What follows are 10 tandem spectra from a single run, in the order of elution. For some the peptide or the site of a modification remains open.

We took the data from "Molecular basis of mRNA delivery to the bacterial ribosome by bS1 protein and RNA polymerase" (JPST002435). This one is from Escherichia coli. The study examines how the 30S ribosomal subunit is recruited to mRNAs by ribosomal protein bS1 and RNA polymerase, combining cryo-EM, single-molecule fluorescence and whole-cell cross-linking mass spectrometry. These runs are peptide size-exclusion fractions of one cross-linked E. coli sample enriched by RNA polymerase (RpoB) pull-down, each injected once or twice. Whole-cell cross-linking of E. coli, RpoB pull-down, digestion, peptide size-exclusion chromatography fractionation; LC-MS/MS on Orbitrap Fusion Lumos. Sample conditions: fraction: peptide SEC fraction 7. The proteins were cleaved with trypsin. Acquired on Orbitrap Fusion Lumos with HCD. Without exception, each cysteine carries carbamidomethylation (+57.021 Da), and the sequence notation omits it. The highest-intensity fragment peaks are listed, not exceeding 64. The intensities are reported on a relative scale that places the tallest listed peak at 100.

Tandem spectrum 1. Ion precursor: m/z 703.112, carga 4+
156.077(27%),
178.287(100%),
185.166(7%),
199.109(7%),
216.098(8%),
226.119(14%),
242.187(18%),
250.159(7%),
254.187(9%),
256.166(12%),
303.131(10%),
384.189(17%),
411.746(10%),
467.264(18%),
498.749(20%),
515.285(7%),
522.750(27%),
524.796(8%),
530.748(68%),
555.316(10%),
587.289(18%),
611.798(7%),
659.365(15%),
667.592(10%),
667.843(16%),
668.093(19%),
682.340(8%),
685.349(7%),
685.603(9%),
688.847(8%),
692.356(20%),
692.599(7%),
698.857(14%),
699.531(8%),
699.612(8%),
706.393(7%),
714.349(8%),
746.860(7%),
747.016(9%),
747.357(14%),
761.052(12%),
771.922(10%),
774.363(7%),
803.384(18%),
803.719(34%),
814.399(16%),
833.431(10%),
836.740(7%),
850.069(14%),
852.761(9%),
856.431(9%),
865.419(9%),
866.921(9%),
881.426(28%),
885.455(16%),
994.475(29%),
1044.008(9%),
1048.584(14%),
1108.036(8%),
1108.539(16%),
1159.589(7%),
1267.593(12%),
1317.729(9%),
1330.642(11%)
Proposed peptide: AALLCHDTFTHPQPTAPEVQKPTLH 0.90
Fragment ions:
- y1, 156.08
- b3, 256.17
- y7 2+, 411.75
- y4, 467.26
- y9 2+, 524.80
- y12 2+, 659.37
- y23 4+, 667.59
- y23 4+ isotope, 667.84
- y23 4+ 2nd isotope, 668.09
- y24 4+, 685.35
- y24 4+ isotope, 685.60
- precursor-NH3 4+, 698.86
- y6-NH3, 706.39
- b13 2+, 746.86
- y20 3+, 761.05
- y14 2+, 771.92
- y21 3+, 814.40
- b16 2+, 881.43
- b24 3+, 885.46
- b18 2+, 994.48
- b19 2+, 1044.01
- y9, 1048.58
- b20 2+, 1108.04
- b20 2+ isotope, 1108.54
- b11, 1267.59
- y12, 1317.73

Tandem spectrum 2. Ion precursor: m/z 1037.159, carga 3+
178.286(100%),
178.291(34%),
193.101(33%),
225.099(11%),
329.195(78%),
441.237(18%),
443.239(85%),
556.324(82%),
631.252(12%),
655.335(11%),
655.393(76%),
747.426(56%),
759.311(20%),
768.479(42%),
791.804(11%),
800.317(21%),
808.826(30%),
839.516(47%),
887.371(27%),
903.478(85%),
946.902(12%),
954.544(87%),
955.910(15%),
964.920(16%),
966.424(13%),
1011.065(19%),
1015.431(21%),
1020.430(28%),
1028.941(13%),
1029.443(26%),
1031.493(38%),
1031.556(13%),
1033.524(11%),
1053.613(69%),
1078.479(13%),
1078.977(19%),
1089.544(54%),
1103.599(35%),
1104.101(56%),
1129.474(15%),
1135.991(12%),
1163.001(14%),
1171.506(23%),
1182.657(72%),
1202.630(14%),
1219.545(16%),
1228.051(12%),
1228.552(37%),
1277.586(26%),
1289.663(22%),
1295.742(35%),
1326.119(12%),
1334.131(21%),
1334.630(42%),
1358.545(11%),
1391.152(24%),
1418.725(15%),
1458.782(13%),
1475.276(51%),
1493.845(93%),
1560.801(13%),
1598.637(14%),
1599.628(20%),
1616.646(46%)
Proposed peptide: SHW(+3.99)SEQQQNNDNGSPTLEVDALVLNPGR 0.85
Fragment ions:
- b2, 225.10
- y3, 329.20
- int PTLE, 441.24
- y4, 443.24
- y5, 556.32
- b5, 631.25
- int PTLEVD, 655.34
- y6, 655.39
- y14 2+, 747.43
- b6, 759.31
- y7, 768.48
- b14-NH3 2+, 800.32
- b14 2+, 808.83
- y8, 839.52
- b7, 887.37
- y9, 954.54
- b17-NH3 2+, 955.91
- b8, 1015.43
- b18-NH3 2+, 1020.43
- b18 2+, 1028.94
- b18 2+ isotope, 1029.44
- precursor-NH3 3+, 1031.49
- y10, 1053.61
- b19 2+, 1078.48
- b19 2+ isotope, 1078.98
- b9, 1129.47
- b20 2+, 1135.99
- b21-NH3 2+, 1163.00
- b21 2+, 1171.51
- y11, 1182.66
- b22-NH3 2+, 1219.55
- b22 2+, 1228.05
- b23 2+, 1277.59
- y12, 1295.74
- b24 2+, 1334.13
- b24 2+ isotope, 1334.63
- b11, 1358.55
- b25 2+, 1391.15
- y14, 1493.85
- b14-H2O, 1598.64
- b14-NH3, 1599.63
- b14, 1616.65

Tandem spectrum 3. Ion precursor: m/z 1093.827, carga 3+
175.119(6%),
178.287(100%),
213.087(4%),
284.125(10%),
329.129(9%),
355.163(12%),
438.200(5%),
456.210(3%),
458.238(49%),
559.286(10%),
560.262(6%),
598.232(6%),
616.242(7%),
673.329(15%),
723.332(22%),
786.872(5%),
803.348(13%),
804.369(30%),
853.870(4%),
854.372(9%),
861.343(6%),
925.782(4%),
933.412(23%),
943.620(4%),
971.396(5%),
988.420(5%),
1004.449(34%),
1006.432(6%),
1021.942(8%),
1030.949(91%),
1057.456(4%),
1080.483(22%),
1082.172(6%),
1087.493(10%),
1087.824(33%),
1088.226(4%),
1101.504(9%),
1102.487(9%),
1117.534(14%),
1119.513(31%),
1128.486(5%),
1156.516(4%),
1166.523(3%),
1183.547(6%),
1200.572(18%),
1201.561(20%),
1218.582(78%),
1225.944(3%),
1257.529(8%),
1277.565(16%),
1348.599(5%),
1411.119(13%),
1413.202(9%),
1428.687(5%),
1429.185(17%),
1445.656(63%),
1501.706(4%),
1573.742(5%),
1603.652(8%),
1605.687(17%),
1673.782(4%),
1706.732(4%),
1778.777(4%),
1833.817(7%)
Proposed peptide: QSTGGTMNTQIVPDAATCPACLAEMNTPGER isolated at M+1 0.99
Fragment ions:
- y1, 175.12
- int PD, 213.09
- int PDA, 284.13
- int CPA, 329.13
- int PDAA, 355.16
- int PDAAT, 456.21
- y4, 458.24
- y5, 559.29
- int PDAATC, 616.24
- y6, 673.33
- y13 2+, 723.33
- y14 2+, 803.35
- y7, 804.37
- y15 2+, 853.87
- y15 2+ isotope, 854.37
- b9-NH3, 861.34
- y8, 933.41
- b10-H2O, 988.42
- y9, 1004.45
- b10, 1006.43
- y19-H2O 2+, 1021.94
- y19 2+, 1030.95
- y20 2+, 1080.48
- precursor-H2O 3+, 1087.49
- precursor-NH3 3+, 1087.82
- b11-H2O, 1101.50
- b11-NH3, 1102.49
- y10, 1117.53
- b11, 1119.51
- b12-H2O, 1200.57
- b12-NH3, 1201.56
- b12, 1218.58
- y11, 1277.57
- y12, 1348.60
- y13, 1445.66
- b15, 1501.71
- y14, 1605.69
- b17, 1673.78
- y15, 1706.73
- b18, 1833.82

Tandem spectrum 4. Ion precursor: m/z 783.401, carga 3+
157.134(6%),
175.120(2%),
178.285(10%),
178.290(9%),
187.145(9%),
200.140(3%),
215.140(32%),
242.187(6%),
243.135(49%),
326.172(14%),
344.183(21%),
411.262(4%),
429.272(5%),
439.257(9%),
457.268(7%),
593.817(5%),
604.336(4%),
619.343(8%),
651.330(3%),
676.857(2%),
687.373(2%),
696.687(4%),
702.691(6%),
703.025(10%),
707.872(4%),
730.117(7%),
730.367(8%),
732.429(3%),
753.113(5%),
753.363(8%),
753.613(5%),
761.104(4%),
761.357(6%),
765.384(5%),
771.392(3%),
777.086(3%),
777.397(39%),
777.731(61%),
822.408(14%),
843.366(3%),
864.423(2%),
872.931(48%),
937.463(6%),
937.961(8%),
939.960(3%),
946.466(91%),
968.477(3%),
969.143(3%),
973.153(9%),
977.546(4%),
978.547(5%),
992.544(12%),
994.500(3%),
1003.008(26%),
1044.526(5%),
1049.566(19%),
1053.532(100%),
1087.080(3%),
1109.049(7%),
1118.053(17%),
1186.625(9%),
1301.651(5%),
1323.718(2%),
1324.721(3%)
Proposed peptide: IETLFTNDLDHGPYISE(+14.02)TLR 0.85
Fragment ions:
- y1, 175.12
- a2, 215.14
- b2, 243.14
- b3-H2O, 326.17
- b3, 344.18
- a4, 429.27
- b4-H2O, 439.26
- b4, 457.27
- y10 2+, 593.82
- b5, 604.34
- y5, 619.34
- y11 2+, 651.33
- b6-H2O, 687.37
- y18 3+, 702.69
- y18 3+ isotope, 703.03
- y12 2+, 707.87
- y6, 732.43
- y13 2+, 765.38
- precursor-H2O 3+, 777.40
- precursor-NH3 3+, 777.73
- y14 2+, 822.41
- y15-NH3 2+, 864.42
- y15 2+, 872.93
- y16-H2O 2+, 937.46
- y16-NH3 2+, 937.96
- y16 2+, 946.47
- y8, 992.54
- y17-NH3 2+, 994.50
- y17 2+, 1003.01
- y18-H2O 2+, 1044.53
- y9, 1049.57
- y18 2+, 1053.53
- y19-H2O 2+, 1109.05
- y19 2+, 1118.05
- y10, 1186.63
- y11, 1301.65

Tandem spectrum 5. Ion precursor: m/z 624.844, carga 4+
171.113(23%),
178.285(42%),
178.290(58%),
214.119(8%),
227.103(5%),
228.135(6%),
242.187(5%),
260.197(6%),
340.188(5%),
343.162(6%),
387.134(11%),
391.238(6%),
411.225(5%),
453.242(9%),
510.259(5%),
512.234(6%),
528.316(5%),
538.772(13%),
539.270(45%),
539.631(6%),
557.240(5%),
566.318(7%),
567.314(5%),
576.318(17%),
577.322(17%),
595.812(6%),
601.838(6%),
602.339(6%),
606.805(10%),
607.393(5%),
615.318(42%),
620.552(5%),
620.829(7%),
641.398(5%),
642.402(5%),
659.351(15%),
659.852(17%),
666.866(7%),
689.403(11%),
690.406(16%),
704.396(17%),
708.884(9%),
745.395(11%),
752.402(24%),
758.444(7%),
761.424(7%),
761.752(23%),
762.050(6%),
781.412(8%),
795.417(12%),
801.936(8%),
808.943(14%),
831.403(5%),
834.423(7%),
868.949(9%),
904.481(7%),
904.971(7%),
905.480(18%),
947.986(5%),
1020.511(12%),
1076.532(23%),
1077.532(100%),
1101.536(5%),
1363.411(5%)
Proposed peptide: VNPELVEVLSVDALAIHE(+14.02)EHLR 0.20; else VNPELVEVLSVDALAIHEE(+14.02)HLR 0.20
Fragment ions (top candidate):
- b2, 214.12
- y8 3+, 340.19
- y14 3+, 539.63
- y9 2+, 566.32
- y10 2+, 601.84
- y10 2+ isotope, 602.34
- y11 2+, 659.35
- y11 2+ isotope, 659.85
- y12 2+, 708.88
- y13 2+, 752.40
- y20 3+, 761.75
- b7, 781.41
- y14 2+, 808.94
- y6, 834.42

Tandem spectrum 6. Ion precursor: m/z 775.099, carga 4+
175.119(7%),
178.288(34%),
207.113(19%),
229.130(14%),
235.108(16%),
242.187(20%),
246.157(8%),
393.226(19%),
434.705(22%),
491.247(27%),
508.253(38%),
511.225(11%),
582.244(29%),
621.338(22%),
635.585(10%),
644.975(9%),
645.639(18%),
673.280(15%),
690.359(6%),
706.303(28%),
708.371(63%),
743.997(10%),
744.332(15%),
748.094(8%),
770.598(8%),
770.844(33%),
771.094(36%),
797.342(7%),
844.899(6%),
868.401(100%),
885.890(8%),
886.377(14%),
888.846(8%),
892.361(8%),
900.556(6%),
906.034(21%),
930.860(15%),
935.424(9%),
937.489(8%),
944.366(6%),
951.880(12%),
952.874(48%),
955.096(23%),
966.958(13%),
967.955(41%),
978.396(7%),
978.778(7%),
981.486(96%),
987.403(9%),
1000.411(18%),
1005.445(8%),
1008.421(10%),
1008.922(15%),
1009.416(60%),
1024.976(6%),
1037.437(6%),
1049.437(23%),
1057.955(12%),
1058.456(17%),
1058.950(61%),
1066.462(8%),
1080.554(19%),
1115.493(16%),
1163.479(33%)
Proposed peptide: YAEAQHDAYNPFDTEQLVICSLDFAR + an aluminium ion in place of three protons (+23.958 Da) (site open) 0.90
Fragment ions:
- y1, 175.12
- a2, 207.11
- y2-NH3, 229.13
- b2, 235.11
- y2, 246.16
- y3, 393.23
- y7 2+, 434.71
- y8 2+, 491.25
- y4, 508.25
- b10 2+, 582.24
- y5, 621.34
- y6-H2O, 690.36
- y6, 708.37
- precursor-H2O 4+, 770.60
- precursor-NH3 4+, 770.84
- precursor-NH3 4+ isotope, 771.09
- y7, 868.40
- b8, 886.38
- b15 2+, 888.85
- b16-NH3 2+, 944.37
- b16 2+, 952.87
- y24 3+, 955.10
- y16 2+, 967.96
- y25 3+, 978.78
- y8, 981.49
- b17-H2O 2+, 1000.41
- b17 2+, 1009.42
- y17 2+, 1024.98
- b9, 1049.44
- b18 2+, 1058.95
- y9, 1080.55
- b19 2+, 1115.49
- b10, 1163.48

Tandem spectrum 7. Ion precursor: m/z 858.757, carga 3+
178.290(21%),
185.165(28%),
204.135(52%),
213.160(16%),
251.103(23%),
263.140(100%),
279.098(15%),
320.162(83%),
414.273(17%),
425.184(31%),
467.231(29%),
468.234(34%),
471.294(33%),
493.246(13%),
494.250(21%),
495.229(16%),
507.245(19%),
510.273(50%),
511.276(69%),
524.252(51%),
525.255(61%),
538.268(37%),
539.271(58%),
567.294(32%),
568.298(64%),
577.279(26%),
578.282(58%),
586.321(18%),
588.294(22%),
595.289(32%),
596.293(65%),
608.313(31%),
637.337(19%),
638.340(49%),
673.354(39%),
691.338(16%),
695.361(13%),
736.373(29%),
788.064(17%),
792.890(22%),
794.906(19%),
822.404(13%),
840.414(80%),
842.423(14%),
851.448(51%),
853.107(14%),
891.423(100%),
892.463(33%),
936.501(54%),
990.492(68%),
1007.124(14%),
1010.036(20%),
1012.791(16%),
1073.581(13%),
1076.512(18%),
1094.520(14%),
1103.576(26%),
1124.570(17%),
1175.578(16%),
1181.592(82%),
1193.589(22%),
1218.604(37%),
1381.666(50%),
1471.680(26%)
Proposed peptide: LAM(+15.99)YIQGVDSVYDLVW(+31.99)SDGPLGK 0.90
Fragment ions:
- y2, 204.14
- y4, 414.27
- a4, 467.23
- y5, 471.29
- b4, 495.23
- y6, 586.32
- b5, 608.31
- y7, 673.35
- y12 2+, 691.34
- b6, 736.37
- y8, 891.42
- b8, 892.46
- y9, 990.49
- b10-H2O, 1076.51
- b10, 1094.52
- y10, 1103.58
- b11-H2O, 1175.58
- b11, 1193.59
- y11, 1218.60
- y12, 1381.67
- b13, 1471.68

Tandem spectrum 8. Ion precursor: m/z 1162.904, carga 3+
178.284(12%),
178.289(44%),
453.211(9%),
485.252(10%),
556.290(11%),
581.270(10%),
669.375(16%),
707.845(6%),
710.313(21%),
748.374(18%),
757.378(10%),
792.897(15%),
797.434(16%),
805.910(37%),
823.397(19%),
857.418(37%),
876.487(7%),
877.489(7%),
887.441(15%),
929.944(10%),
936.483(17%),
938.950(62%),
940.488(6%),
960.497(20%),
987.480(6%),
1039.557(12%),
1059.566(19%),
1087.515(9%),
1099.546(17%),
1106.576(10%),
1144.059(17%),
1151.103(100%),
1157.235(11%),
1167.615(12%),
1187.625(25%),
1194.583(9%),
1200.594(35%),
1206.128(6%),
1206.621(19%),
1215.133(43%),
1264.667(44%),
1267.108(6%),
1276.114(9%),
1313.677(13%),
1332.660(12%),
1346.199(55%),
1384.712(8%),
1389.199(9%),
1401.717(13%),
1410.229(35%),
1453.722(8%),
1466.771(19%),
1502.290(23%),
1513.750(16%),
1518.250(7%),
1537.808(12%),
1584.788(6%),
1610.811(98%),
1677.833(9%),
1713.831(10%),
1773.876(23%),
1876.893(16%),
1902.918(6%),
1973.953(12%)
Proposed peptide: RIE(+14.02)DGINQVQCSVAEYPEAITYLLEQYDR 0.45; else R(+14.02)IEDGINQVQCSVAEYPEAITYLLEQYDR 0.25; else RIED(+14.02)GINQVQCSVAEYPEAITYLLEQYDR 0.20
Fragment ions (top candidate):
- y3, 453.21
- y4, 581.27
- b12 2+, 707.85
- y5, 710.31
- b13-H2O 2+, 748.37
- b13 2+, 757.38
- b14 2+, 792.90
- y13 2+, 805.91
- y6, 823.40
- b15 2+, 857.42
- y14 2+, 887.44
- b16-H2O 2+, 929.94
- y7, 936.48
- b16 2+, 938.95
- b8, 940.49
- b17 2+, 987.48
- b9, 1039.56
- b19 2+, 1087.52
- y8, 1099.55
- b20 2+, 1144.06
- precursor-NH3 3+, 1157.24
- b10, 1167.62
- b21 2+, 1194.58
- y9, 1200.59
- b22-H2O 2+, 1267.11
- b22 2+, 1276.11
- y10, 1313.68
- b23 2+, 1332.66
- y11, 1384.71
- b24 2+, 1389.20
- b25 2+, 1453.72
- b13, 1513.75
- b14, 1584.79
- y13, 1610.81
- b15, 1713.83
- y14, 1773.88
- b16, 1876.89
- y15, 1902.92
- b17, 1973.95

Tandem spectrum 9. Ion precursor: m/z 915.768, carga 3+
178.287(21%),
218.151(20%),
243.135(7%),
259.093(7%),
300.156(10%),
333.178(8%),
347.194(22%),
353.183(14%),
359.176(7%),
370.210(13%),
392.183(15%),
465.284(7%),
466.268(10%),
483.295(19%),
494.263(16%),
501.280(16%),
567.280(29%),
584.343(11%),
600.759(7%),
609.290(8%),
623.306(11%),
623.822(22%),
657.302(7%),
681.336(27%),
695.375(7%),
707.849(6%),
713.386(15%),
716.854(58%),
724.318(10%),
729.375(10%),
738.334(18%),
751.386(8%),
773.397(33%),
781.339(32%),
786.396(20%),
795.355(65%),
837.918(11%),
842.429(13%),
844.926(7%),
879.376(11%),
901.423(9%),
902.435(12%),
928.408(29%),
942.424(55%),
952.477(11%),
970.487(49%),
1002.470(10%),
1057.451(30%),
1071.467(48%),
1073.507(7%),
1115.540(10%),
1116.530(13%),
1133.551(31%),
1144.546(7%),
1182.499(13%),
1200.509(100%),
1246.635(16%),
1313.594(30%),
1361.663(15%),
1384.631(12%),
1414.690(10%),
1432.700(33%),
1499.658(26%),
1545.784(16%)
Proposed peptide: no peptide assigned

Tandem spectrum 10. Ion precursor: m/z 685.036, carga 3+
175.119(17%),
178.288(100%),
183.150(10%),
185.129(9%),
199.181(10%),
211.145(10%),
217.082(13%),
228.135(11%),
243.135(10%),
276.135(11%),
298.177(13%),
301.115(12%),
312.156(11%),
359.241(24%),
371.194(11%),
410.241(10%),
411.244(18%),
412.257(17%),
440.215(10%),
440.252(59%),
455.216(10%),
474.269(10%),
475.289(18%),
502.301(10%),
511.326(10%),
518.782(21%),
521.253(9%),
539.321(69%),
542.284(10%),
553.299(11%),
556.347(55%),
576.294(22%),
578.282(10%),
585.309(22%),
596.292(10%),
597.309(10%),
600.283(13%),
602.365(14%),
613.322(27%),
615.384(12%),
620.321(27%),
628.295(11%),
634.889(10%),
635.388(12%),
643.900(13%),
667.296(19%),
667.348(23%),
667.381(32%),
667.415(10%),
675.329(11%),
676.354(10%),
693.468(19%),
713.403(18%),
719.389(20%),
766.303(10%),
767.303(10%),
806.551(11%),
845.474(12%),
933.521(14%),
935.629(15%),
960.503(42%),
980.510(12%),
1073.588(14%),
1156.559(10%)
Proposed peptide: ANDIDVPAALIDSE(+14.02)IDVLR 0.40
Fragment ions:
- y1, 175.12
- b3, 301.12
- y4, 502.30
- y5, 615.38
- b6, 628.30
- y13 2+, 713.40
- y7, 845.47
- y8, 960.50
- b10, 980.51
- y9, 1073.59